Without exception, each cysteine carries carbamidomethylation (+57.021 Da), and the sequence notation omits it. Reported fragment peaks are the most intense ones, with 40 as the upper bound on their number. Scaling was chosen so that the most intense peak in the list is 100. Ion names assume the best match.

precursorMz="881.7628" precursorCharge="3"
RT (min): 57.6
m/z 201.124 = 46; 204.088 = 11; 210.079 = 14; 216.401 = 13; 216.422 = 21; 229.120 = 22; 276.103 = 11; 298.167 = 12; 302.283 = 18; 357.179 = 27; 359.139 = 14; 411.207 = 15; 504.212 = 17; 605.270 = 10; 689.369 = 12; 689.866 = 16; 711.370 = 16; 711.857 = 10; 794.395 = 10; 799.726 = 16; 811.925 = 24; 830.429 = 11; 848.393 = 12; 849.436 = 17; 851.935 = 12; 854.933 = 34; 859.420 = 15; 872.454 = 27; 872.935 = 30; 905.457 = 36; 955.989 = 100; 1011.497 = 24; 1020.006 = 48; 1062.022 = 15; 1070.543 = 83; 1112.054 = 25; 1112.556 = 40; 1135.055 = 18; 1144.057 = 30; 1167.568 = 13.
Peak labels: 201.12 a2, 229.12 b2, 276.10 internal-QM(+15.99), 357.18 b3, 504.21 b4, 605.27 b5, 711.37 y13 2+, 854.93 y16 2+, 905.46 y17 2+, 955.99 y18 2+, 1011.50 y19-NH3 2+, 1020.01 y19 2+, 1062.02 y20-NH3 2+, 1070.54 y20 2+, 1112.05 y21-CH4SO 2+, 1112.56 y21-CH4SO 2+ 13C, 1135.06 y21-H2O 2+, 1144.06 y21 2+
Best candidate: DIQM(+15.99)TQTTSSLSASLGDRVTISCR
Match probability: 90%
Other candidates: none
Monoisotopic mass: 2642.2640 Da; Matched intensity: 64%; Cleavages seen: 8 of 23; Measured neutral mass: 2642.267 Da

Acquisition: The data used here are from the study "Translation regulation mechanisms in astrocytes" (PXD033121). The biological material was derived from Mus musculus. Digest: trypsin. Which instrument and fragmentation? Q Exactive HF and HCD.